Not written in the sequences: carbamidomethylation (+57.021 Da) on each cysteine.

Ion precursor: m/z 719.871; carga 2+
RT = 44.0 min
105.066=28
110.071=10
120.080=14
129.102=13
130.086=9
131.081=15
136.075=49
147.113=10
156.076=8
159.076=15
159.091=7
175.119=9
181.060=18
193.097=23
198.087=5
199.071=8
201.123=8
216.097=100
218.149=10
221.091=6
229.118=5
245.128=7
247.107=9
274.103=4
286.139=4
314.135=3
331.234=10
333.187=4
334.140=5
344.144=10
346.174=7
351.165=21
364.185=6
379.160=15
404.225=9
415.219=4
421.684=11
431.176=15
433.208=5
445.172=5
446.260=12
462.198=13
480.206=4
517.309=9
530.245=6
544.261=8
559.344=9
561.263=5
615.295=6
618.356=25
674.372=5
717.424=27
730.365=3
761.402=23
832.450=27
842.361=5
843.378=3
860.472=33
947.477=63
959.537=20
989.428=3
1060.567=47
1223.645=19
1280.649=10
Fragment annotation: 147.113 (y1 +K) | 218.149 (y2 +A) | 331.234 (y3 +L) | 446.260 (y4 +N[Deamidated]) | 559.344 (y5 +I) | 674.372 (y6 +D) | 761.402 (y7 +S) | 860.472 (y8 +V) | 959.537 (y9 +V) | 1223.645 (y11 +YT) | 216.097 (b2 +SQ) | 379.160 (b3 +Y) | 480.206 (b4 +T) | 129.102 (y1-H2O) | 130.086 (y1-NH3) | 201.123 (y2-NH3) | 198.087 (b2-H2O) | 199.071 (b2-NH3) | 462.198 (b4-H2O) | 561.263 (b5-H2O) | 351.165 (a3) | 229.118 (internal DI) | 344.144 (internal DIN[Deamidated]) | 346.174 (internal YTV-H2O) | 364.185 (internal YTV) | 415.219 (internal VSDI) | 431.176 (internal SDIN[Deamidated]) | 136.075 (imm Y)
Candidate: SQYTVVSDIN[Deamidated]LAK
Est. probability: 99%
Mods: deamidation on N10 | Protein: All-trans-retinol dehydrogenase [NAD(+)] ADH4 (ADH4, P08319) | Residues: 153-165 | Observed mass: 1437.727 Da | Residues the ladder does not order: S1-Q2

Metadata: Organism(s): Homo sapiens. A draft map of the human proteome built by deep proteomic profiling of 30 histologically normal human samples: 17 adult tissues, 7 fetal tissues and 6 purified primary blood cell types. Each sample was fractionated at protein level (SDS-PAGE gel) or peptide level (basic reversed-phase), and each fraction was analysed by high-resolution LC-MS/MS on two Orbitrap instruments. Recorded for this sample: clinical group: histologically normal; time: adult; material: liver; extract: basic reversed-phase peptide fractionation; method: basic reversed-phase fractionation, LTQ Orbitrap Velos; fraction: 14. Fragmentation mode: HCD.